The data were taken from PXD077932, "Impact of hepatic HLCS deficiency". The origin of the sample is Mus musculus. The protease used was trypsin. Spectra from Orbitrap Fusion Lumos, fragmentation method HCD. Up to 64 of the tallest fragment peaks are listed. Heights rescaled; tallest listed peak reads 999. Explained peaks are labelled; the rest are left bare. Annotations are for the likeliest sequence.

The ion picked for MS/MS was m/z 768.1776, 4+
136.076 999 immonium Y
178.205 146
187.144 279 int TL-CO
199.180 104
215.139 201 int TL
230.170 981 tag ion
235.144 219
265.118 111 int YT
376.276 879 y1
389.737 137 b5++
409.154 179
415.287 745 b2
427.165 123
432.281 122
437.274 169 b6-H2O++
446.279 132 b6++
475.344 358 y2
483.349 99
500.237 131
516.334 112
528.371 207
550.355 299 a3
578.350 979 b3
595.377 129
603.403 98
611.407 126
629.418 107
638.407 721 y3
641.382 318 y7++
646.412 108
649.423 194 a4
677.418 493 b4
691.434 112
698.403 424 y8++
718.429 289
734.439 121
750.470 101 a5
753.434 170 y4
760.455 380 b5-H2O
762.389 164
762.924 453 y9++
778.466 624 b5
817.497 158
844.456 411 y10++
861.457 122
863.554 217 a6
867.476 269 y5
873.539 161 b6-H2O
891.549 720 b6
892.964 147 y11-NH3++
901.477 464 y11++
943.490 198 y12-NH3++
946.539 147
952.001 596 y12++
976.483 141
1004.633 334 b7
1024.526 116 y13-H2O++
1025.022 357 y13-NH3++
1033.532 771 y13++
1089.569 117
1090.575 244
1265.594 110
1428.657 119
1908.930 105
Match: GK[TMT6plex]YVTLIYTNYENGK[TMT6plex]NDYVK[TMT6plex] (99%)
Formula: C133[13C]12H224N29[15N]3O40; Calculated mass: 3068.6791 Da; Backbone bonds with an ion: 17 of 19; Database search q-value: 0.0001; Observed mass: 3068.681 Da